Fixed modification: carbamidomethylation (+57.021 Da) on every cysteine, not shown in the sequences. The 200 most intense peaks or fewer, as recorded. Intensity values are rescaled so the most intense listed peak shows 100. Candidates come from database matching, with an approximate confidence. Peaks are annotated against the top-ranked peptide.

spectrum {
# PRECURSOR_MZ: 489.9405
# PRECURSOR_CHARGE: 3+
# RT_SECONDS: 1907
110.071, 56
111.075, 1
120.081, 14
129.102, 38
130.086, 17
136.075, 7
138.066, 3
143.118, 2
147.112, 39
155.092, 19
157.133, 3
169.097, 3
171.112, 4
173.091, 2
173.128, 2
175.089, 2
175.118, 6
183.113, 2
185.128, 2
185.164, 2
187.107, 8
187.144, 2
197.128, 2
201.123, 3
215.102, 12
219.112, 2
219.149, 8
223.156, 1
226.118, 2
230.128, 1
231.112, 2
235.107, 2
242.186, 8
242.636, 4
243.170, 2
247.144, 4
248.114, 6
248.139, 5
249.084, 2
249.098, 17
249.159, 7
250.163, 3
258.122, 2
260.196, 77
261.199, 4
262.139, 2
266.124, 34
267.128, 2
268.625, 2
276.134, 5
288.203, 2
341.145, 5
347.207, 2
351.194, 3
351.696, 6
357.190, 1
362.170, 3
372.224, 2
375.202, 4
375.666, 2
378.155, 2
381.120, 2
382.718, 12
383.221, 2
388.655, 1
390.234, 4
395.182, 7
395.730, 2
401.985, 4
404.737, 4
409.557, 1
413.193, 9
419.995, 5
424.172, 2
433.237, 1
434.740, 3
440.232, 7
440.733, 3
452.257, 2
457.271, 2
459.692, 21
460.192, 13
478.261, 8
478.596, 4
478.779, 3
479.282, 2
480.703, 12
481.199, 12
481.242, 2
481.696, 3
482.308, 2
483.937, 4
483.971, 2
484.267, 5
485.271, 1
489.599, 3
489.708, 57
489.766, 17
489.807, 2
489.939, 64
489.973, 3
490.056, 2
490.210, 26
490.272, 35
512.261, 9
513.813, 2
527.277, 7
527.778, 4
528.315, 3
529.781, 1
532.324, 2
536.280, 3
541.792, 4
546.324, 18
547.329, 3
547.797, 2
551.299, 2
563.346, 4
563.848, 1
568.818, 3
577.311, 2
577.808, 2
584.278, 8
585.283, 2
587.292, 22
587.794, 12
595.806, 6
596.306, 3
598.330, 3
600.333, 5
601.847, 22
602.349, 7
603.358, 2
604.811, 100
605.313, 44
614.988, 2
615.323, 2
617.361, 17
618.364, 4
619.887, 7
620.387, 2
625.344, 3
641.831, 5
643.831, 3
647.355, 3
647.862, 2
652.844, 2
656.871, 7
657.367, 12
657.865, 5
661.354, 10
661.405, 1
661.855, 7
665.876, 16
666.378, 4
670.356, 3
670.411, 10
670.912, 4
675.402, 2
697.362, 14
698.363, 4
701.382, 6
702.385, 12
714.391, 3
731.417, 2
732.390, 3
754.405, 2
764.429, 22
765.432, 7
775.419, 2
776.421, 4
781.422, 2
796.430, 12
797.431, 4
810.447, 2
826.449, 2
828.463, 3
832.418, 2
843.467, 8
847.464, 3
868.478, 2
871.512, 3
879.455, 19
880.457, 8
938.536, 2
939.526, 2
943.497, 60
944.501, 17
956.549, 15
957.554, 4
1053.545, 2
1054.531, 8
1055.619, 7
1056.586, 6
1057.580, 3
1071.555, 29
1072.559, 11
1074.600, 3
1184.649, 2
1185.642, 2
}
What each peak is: [(604.81, "b10++"), (260.20, "y2"), (489.94, "precursor+++"), (110.07, "imm(H)"), (605.31, "b10++ iso1"), (147.11, "y1"), (129.10, "y1-H2O"), (266.12, "b2"), (601.85, "y10++"), (249.10, "b2-NH3"), (130.09, "y1-NH3"), (665.88, "y11++"), (956.55, "y8"), (120.08, "imm(F)"), (657.37, "y11-NH3++"), (661.35, "b11++"), (413.19, "b3"), (512.26, "b4"), (242.19, "y2-H2O"), (219.15, "int. FV-CO"), (843.47, "y7"), (602.35, "y10++ iso1"), (1055.62, "y9"), (395.18, "b3-H2O"), (661.86, "b11++ iso1"), (656.87, "y11-H2O++"), (248.11, "b2-H2O"), (595.81, "b10-H2O++"), (657.87, "y11-NH3++ iso1"), (341.15, "int. PQD"), (600.33, "y5"), (276.13, "int. QF"), (248.14, "int. QF-CO"), (484.27, "precursor-NH3+++"), (666.38, "y11++ iso1"), (957.55, "y8 iso1"), (375.20, "int. QFV"), (483.94, "precursor-H2O+++"), (261.20, "y2 iso1"), (247.14, "int. FV"), (478.78, "y8++"), (528.32, "y9++"), (201.12, "int. LS"), (434.74, "b7++"), (596.31, "b10-H2O++ iso1"), (625.34, "b5"), (226.12, "int. PQ"), (243.17, "y2-NH3"), (267.13, "b2 iso1"), (173.13, "int. LS-CO"), (939.53, "y8-NH3"), (479.28, "y8++ iso1"), (652.84, "b11-NH3++"), (868.48, "b7"), (183.11, "int. LS-H2O"), (938.54, "y8-H2O"), (111.08, "imm(H) iso1"), (485.27, "y4-H2O")]
Candidates:
  HQFVLSRPQDLK	confident
PTMs: none
Formula: C66H106N20O18
Theoretical neutral mass: 1466.7994 Da
Intensity explained: 47%
Bond coverage: 8 of 11
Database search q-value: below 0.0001
Protein match: SH3 domain-binding protein 4 (SH3BP4, Q9P0V3)
Location: 527-538
Measured neutral mass: 1466.800 Da
Stretches of unproven order: S6-R7, P8-D10

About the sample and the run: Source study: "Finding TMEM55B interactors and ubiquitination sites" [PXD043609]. Derived from Homo sapiens. Sample details: strain: U2OS; material: cells; genotype: overexpression of TMEM55B-GFP; extract: GFP immunoprecipitation, gel bands. Digestion of the proteins employed trypsin. The instrument was Orbitrap Fusion Lumos, and the fragmentation method was HCD.